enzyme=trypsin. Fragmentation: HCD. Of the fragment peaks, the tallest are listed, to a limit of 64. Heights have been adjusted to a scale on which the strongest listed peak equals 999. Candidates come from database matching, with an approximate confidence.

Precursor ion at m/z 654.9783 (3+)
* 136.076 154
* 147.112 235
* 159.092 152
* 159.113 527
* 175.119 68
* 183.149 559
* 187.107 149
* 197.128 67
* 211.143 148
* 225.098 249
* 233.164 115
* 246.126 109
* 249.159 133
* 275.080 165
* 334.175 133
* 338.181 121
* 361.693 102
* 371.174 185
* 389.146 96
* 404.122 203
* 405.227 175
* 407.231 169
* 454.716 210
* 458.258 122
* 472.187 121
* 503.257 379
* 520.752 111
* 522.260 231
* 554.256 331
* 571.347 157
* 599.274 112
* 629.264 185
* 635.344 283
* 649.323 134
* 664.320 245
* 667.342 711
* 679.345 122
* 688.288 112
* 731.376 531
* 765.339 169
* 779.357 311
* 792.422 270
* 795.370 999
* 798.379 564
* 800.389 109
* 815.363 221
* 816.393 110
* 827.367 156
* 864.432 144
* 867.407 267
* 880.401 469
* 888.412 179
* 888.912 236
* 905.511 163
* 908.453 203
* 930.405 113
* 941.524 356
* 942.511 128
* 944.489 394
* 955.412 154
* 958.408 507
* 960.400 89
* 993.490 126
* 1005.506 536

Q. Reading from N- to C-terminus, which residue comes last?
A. K = lysine.

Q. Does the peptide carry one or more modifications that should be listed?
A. Yes, it bears carbamidomethylation on C8, carbamidomethylation on C11 and oxidation on M14.

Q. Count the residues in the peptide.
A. Residues: 16.

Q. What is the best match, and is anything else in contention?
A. SLHSELMC[Carbamidomethyl]PIC[Carbamidomethyl]LDM[Oxidation]LK (confident)

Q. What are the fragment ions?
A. y6 (795.370), b6 (667.342), b7 (798.379), y8 (1005.506), y6-CH4SO (731.376), b8 (958.408), y8²⁺ (503.257), b5 (554.256), y5 (635.344), y1 (147.112), y4 (522.260), y7 (908.453), C[Carbamidomethyl]PI internal (371.174), y3 (407.231), y5-CH4SO (571.347), b6-H2O (649.323), b6²⁺ (334.175), y4-CH4SO (458.258), b3 (338.181), C[Carbamidomethyl]LD internal (389.146)

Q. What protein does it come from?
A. E3 ubiquitin-protein ligase RING1 (RING1, Q06587), residues 41 to 56; the same sequence is also encoded elsewhere (other genes: 1).

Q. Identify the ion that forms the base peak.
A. The ion y6 gives the peak at m/z 795.370; it corresponds to the last 6 residues (CLDMLK), charge 1+.